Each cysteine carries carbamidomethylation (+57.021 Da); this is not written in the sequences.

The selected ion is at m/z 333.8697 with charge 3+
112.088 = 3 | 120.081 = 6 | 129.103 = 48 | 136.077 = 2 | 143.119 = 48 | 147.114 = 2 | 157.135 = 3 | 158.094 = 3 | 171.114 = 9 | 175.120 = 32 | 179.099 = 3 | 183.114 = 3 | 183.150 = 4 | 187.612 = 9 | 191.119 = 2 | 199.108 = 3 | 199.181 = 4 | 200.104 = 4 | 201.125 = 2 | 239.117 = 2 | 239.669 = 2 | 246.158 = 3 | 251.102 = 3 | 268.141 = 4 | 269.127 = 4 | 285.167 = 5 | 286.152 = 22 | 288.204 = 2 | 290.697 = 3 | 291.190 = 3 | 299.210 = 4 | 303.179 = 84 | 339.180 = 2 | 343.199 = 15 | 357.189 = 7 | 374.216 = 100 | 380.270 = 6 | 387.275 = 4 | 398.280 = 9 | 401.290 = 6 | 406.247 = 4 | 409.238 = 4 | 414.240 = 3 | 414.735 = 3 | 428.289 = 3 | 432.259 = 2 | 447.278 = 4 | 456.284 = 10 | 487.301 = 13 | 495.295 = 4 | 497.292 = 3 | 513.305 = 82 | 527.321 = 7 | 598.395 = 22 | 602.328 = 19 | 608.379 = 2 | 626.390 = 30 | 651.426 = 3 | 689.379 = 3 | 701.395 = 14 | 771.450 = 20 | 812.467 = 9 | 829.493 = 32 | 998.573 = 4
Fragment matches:
- 175.120: y1
- 303.179: y2
- 374.216: y3
- 187.612: y3²⁺
- 487.301: y4
- 602.328: y5
- 701.395: y6
- 829.493: y7
- 171.114: b2
- 299.210: b3
- 398.280: b4
- 513.305: b5
- 626.390: b6
- 158.094: y1-NH3
- 285.167: y2-H2O
- 286.152: y2-NH3
- 357.189: y3-NH3
- 179.099: y3-NH3²⁺
- 812.467: y7-NH3
- 406.247: y7-H2O²⁺
- 380.270: b4-H2O
- 495.295: b5-H2O
- 608.379: b6-H2O
- 143.119: a2
- 598.395: a6
- 200.104: internal AQ
- 343.199: internal KVD
- 456.284: internal LKVD
- 112.088: imm(R-NH3)
Proposed sequence: GLKVDLAQR
Confidence in the match: confident, 99%
Lower-ranked matches: none found
Molecular formula: C43H78N14O13 | Monoisotopic mass: 998.5873 Da | Cleavages seen: 7 of 8 | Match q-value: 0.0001

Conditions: Species: Homo sapiens. The protease used was trypsin. Spectra from Orbitrap Exploris 480. The peak lists were processed by MaxQuant, which moves fragments of known charge to their 1+ m/z.